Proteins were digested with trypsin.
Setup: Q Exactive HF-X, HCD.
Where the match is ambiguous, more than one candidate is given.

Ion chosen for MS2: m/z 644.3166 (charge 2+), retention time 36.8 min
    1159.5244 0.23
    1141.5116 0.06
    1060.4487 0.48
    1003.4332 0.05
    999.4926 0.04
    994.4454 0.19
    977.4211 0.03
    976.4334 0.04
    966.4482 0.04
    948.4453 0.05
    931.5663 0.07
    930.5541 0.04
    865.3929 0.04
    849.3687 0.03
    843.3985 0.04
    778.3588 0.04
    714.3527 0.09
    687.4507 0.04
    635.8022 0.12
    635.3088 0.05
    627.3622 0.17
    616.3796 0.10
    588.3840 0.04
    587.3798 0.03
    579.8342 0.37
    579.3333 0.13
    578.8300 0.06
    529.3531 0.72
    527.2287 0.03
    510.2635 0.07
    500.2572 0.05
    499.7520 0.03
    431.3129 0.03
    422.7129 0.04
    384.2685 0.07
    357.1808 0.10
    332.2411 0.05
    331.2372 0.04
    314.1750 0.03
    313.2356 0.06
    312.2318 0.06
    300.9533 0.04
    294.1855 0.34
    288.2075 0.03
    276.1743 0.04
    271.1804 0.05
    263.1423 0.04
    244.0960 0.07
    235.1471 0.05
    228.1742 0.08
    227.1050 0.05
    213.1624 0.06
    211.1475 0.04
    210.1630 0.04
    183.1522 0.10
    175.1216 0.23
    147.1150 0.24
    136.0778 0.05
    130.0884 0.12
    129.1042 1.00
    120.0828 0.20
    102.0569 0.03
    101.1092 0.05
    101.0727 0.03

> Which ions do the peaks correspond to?
a1 101.1092; Imm-E 102.0569; Imm-F 120.0828; y1-H2O 129.1042; y1-NH3 130.0884; y1 147.1150; b2-H2O 210.1630; b2-NH3 211.1475; b2 228.1742; y2-H2O 276.1743; y2 294.1855; y4 510.2635; parent-H2O 2+ 635.3088; parent-NH3 2+ 635.8022; y6 714.3527; b7 778.3588; y7 843.3985; b8 865.3929; a9 966.4482; b9-H2O 976.4334; b9-NH3 977.4211; b9 994.4454; y8 1003.4332; y9 1060.4487; b10 1141.5116; y10 1159.5244

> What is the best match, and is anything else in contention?
KVGC(+57.02)EGFSEFK
Conf.: 99%

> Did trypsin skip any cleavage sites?
1 found, after K1.